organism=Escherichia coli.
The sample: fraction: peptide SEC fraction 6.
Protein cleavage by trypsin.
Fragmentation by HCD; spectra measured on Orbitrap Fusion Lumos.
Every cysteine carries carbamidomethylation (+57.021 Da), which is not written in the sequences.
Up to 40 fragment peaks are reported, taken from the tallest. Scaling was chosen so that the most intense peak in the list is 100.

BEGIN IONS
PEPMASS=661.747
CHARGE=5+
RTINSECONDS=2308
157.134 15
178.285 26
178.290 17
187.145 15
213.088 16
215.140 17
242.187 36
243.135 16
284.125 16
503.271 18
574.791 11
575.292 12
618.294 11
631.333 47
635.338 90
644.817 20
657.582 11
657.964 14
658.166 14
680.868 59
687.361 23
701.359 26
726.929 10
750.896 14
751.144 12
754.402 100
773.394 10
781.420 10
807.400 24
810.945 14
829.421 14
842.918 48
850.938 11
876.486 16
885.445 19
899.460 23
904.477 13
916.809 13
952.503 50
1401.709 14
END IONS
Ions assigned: 574.791 y_10²⁺, 631.333 y_11²⁺, 680.868 y_12²⁺, 754.402 y_13²⁺, 503.271 y_13³⁺, 810.945 y_14²⁺, 952.503 y_17²⁺, 635.338 y_17³⁺, 916.809 y_26³⁺, 243.135 b_2, 644.817 b_13²⁺, 1401.709 b_14, 701.359 b_14²⁺, 807.400 b_16²⁺, 842.918 b_17²⁺, 899.460 b_18²⁺, 242.187 y_2-H2O, 215.140 a_2, 213.088 int PD, 284.125 int PDA, 575.292 y_10²⁺ isotope
Likeliest peptide: LENSLGGIKDM[Oxidation]GGLPDALFVIDADHEHIAIK (prob. 90%)
PTMs: oxidation on M11
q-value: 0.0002
Source protein: Small ribosomal subunit protein uS2 (rpsB, P0A7V2)
Protein positions: 144-174
Precursor neutral mass: 3303.699 Da
Order taken from the database: L1-E2, N3-L5, G6-G13, P15-D16, D22-K31